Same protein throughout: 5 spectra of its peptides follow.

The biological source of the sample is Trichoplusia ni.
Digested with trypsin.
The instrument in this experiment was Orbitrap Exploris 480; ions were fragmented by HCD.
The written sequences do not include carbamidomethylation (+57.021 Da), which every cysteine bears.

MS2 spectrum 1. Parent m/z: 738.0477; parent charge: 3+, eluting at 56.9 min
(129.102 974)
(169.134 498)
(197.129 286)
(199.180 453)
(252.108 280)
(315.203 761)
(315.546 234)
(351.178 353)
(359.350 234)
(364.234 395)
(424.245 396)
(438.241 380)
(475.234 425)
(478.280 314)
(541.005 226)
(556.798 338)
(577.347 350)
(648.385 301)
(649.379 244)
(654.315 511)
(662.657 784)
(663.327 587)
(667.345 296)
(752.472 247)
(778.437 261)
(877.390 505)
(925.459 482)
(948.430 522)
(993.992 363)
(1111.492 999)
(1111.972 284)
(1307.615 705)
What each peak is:
1111.49,y9
129.10,y1-H2O
662.66,y17^3
315.20,y3
1307.62,y11
948.43,y8
654.32,y11^2
877.39,y7
169.13,internal PV-CO
199.18,a2
475.23,y4
364.23,b3
351.18,internal HNV
577.35,b5
478.28,b4
648.39,b6
197.13,internal PV
252.11,internal HN
Candidate peptides:
- LIHNVAEKPVYACELCPAK (confidence 99%)

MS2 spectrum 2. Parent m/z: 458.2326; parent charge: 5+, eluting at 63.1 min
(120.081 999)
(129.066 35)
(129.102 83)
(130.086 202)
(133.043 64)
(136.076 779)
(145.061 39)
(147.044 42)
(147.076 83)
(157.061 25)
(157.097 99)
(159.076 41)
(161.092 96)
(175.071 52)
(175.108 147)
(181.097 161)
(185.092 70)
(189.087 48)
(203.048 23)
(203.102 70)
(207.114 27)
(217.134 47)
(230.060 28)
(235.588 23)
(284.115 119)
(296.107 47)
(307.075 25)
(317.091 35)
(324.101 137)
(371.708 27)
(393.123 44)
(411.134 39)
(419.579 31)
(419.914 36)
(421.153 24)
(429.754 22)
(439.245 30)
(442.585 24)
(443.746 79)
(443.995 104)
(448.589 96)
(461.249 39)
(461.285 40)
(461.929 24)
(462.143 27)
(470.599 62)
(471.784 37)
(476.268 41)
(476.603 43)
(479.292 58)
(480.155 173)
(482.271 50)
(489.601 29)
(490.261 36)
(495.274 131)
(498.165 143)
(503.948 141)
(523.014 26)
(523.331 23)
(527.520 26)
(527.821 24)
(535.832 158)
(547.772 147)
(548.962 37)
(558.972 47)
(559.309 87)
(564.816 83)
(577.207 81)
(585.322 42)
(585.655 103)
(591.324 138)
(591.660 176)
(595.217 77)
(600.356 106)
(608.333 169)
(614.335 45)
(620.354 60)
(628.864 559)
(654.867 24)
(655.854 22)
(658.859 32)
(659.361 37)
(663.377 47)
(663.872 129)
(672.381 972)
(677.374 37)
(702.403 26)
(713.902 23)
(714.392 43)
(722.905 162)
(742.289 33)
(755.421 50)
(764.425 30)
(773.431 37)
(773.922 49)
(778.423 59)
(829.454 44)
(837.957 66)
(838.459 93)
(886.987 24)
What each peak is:
120.08,imm F
672.38,y11^2
136.08,imm Y
628.86,y10^2
130.09,y1-NH3
480.16,b4-H2O
722.91,y12^2
535.83,y8^2
175.11,internal TT-CO
498.17,b4
324.10,b2
663.87,y11-NH3^2
600.36,y9^2
157.10,internal SP-CO
448.59,y11^3
161.09,internal TS-CO
838.46,y14-H2O^2 M+1
147.08,y2-NH3^2
129.10,y1-H2O
577.21,b5-H2O
595.22,b5
203.10,internal TT
185.09,internal SP
837.96,y14-H2O^2
133.04,imm C(cam)
620.35,y10-NH3^2
479.29,y7^2
175.07,internal SS
482.27,y12^3
189.09,internal TS
663.38,y11-H2O^2
296.11,a2
393.12,b3-H2O
714.39,y12-NH3^2
411.13,b3
145.06,internal SG
773.43,y13^2
419.91,y10^3 M+1
742.29,b6
419.58,y10^3
764.43,y13-H2O^2
702.40,y5
157.06,internal SS-H2O
713.90,y12-H2O^2
429.75,y6^2
Candidate peptides:
- YCSSPFTTSGELVRHVRYK (confidence 99%)

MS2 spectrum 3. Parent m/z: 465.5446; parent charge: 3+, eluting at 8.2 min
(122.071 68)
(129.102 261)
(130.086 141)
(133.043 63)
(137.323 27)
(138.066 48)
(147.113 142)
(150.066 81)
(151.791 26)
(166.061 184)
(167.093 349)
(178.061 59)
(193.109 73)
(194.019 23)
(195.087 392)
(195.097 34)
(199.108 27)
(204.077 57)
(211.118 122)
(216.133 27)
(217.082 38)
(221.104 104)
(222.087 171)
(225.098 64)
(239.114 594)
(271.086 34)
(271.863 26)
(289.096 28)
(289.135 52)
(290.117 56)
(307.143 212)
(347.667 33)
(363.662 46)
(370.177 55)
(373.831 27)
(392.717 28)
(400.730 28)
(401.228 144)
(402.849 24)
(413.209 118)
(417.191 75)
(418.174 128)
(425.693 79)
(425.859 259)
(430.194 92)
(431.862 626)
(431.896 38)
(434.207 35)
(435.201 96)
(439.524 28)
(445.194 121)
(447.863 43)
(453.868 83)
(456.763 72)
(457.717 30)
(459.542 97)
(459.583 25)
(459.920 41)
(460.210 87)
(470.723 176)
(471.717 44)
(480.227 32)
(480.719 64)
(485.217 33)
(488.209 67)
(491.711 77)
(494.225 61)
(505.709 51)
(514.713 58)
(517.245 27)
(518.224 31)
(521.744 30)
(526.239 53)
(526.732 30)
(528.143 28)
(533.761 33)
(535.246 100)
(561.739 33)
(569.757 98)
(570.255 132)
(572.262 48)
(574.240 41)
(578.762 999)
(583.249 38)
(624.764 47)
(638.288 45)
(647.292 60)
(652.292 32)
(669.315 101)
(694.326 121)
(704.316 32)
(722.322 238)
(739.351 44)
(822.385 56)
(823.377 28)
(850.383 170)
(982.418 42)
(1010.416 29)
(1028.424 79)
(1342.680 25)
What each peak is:
578.76,y9^2
431.86,y10^3
239.11,b2
129.10,y1-H2O
307.14,y2
470.72,y7^2
147.11,y1
130.09,y1-NH3
570.26,y9-NH3^2
418.17,y3-NH3
211.12,a2
413.21,y6^2
221.10,b2-H2O
669.32,y5
535.25,y8^2
569.76,y9-H2O^2
459.54,prec-H2O^3
435.20,y3
417.19,y3-H2O
488.21,internal SEDR
225.10,internal HS
480.72,b8^2
133.04,imm C(cam)
647.29,y10^2
290.12,y2-NH3
526.24,y8-H2O^2
289.14,y2-H2O
572.26,y4
624.76,b10^2
363.66,b6^2
638.29,y10-H2O^2
471.72,b8-H2O^2
217.08,internal SE
652.29,y5-NH3
526.73,y8-NH3^2
289.10,internal QC
823.38,b7
Candidate peptides:
- THSEDRPHQCK (confidence 99%)

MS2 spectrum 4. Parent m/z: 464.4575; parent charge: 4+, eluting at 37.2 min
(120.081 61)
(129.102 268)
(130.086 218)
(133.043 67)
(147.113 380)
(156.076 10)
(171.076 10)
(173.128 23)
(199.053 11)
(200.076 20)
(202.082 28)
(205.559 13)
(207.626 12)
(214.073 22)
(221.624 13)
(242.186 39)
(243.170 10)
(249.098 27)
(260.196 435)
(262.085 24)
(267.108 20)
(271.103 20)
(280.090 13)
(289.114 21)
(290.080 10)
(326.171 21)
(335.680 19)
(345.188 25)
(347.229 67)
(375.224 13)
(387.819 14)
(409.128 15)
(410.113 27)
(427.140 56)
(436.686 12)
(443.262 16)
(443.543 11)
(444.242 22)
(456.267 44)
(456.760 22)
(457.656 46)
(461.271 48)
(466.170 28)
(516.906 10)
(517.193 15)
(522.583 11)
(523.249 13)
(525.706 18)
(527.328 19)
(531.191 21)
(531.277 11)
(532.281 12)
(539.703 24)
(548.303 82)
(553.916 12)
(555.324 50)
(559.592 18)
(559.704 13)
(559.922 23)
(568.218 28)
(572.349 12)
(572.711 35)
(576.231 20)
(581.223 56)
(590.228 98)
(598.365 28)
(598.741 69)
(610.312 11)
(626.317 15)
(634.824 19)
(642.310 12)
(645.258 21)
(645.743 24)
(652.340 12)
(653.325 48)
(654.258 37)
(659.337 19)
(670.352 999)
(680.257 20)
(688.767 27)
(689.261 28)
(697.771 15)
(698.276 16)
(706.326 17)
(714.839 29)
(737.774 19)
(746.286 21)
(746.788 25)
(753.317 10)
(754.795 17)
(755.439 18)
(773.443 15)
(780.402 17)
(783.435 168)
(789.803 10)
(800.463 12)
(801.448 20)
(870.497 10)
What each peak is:
260.20,y2
147.11,y1
129.10,y1-H2O
130.09,y1-NH3
590.23,b9^2
548.30,y5
133.04,a1
347.23,y3
120.08,imm F
581.22,b9-H2O^2
427.14,b3
461.27,y4
457.66,b7-NH3^2
242.19,y2-H2O
654.26,b10^2
714.84,y12^2
466.17,b7^2
202.08,internal SN
689.26,b11-NH3^2
688.77,b11-H2O^2
249.10,internal EH-H2O
746.79,b12-NH3^2 M+1
262.09,a2
539.70,b8^2
645.74,b10-NH3^2
214.07,b3^2
444.24,y4-NH3
289.11,internal SNS
645.26,b10-H2O^2
746.29,b12-NH3^2
531.19,b8-NH3^2
267.11,internal EH
271.10,internal SNS-H2O
659.34,y6-NH3
634.82,y11^2
754.80,b12^2
706.33,y12-NH3^2
698.28,b11^2 M+1
443.26,y4-H2O
409.13,b3-H2O
626.32,y11-NH3^2
697.77,b11^2
532.28,y9-NH3^2
531.28,y5-NH3
522.58,y13^3
243.17,y2-NH3
789.80,b13-NH3^2
290.08,b2
Candidate peptides:
- CEHCGMRFTQSNSLK (confidence 99%)

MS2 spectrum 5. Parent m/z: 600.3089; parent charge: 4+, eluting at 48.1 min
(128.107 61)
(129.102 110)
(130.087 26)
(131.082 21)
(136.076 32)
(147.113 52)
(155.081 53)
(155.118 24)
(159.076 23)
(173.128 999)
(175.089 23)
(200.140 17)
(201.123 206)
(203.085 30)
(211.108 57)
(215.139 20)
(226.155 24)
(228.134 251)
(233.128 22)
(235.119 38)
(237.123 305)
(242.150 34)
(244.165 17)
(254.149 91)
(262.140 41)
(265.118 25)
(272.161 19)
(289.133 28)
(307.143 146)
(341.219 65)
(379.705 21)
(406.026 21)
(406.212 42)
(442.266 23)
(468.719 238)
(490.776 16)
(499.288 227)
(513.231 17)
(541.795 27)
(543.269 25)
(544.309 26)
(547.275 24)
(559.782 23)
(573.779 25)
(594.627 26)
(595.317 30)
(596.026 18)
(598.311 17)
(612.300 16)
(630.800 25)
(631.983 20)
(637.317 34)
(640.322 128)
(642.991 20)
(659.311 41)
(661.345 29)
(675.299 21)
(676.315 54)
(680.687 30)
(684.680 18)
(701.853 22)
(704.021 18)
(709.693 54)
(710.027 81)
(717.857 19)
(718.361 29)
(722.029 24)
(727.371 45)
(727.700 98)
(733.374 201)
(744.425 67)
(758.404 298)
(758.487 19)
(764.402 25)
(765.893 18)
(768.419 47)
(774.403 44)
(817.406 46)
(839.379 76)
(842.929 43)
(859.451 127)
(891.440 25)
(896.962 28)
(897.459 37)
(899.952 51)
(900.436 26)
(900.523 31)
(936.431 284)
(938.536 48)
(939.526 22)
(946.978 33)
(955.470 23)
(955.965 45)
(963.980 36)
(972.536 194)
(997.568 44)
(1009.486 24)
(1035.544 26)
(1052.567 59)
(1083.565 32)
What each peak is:
173.13,a2
201.12,b2
733.37,y19^3
307.14,y2
640.32,y5
129.10,y1-H2O
254.15,b3-H2O
710.03,y18^3 M+1
1052.57,y9
709.69,y18^3
147.11,y1
899.95,y15^2
768.42,y6
955.97,y16-NH3^2 M+1
774.40,y13^2
842.93,y14^2
406.21,y3
963.98,y16^2
595.32,y10^2
680.69,y17^3
718.36,y12^2 M+1
289.13,y2-H2O
130.09,y1-NH3
1035.54,y9-NH3
543.27,y4
891.44,y15-NH3^2
955.47,y16-NH3^2
642.99,y16^3
272.16,b3
717.86,y12^2
765.89,y13-NH3^2
244.17,a3
Candidate peptides:
- TVASLQNHLNMHNGIKPHVCK (confidence 99%)

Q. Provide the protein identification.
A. Transcriptional repressor CTCFL-like (LOC113503682, A0A7E5WLA4).

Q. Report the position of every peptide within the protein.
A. THSEDRPHQCK (204-214), TVASLQNHLNMHNGIKPHVCK (222-242), YCSSPFTTSGELVRHVRYK (243-261), CEHCGMRFTQSNSLK (326-340), LIHNVAEKPVYACELCPAK (344-362).

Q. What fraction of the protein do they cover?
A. 85 of the 687 residues, or 12%.